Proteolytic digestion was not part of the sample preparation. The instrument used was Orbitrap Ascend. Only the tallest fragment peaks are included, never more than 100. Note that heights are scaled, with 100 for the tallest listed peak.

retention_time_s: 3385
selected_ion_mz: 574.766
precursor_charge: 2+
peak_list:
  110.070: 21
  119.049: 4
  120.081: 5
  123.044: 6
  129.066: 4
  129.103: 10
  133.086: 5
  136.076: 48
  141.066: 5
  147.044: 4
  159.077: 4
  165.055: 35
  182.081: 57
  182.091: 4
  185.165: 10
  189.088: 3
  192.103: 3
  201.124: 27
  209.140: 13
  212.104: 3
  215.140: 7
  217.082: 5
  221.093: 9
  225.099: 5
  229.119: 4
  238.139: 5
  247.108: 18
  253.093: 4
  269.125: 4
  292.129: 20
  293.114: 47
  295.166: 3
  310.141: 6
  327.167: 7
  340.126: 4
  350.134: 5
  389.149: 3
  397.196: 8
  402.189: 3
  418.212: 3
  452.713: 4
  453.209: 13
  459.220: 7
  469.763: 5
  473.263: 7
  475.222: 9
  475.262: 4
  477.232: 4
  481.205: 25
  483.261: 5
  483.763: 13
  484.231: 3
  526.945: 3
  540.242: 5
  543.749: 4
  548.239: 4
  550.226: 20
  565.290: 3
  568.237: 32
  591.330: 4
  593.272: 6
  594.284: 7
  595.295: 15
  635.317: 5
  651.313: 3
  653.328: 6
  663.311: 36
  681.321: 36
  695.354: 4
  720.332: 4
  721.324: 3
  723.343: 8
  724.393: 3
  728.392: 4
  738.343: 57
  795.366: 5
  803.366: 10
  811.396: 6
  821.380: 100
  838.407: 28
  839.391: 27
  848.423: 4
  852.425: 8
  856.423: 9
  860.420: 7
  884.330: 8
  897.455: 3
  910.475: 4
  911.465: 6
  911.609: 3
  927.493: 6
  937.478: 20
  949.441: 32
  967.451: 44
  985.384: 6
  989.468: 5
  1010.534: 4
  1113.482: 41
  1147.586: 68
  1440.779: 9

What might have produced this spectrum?
1. DLDHSIGTQY: 0.99

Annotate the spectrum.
{"y1": 182.08, "y2": 310.14, "b2": 229.12, "b4": 481.21, "b5": 568.24, "b6": 681.32, "b7": 738.34, "b8": 839.39, "b9": 967.45, "b9^2": 484.23, "y2-H2O": 292.13, "y2-NH3": 293.11, "b5-H2O": 550.23, "b6-H2O": 663.31, "b7-H2O": 720.33, "b8-H2O": 821.38, "b9-H2O": 949.44, "b9-H2O^2": 475.22, "a2": 201.12, "a4": 453.21, "a5": 540.24, "a6": 653.33, "a8": 811.40, "int. GT-H2O": 141.07, "int. GT": 159.08, "int. HS": 225.10, "int. DH": 253.09, "int. DHS": 340.13, "immonium H": 110.07, "immonium Y": 136.08}

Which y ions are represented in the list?
y1 and y2.

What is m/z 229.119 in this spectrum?
m/z 229.119 is identified as b2, representing the first 2 residues (DL), charge 1+.

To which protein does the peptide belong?
TOX high mobility group box family member 4 (TOX4, O94842), residues 107 to 116.

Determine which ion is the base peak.
m/z 821.380: b8-H2O, the first 8 residues (DLDHSIGT), charge 1+ after loss of water.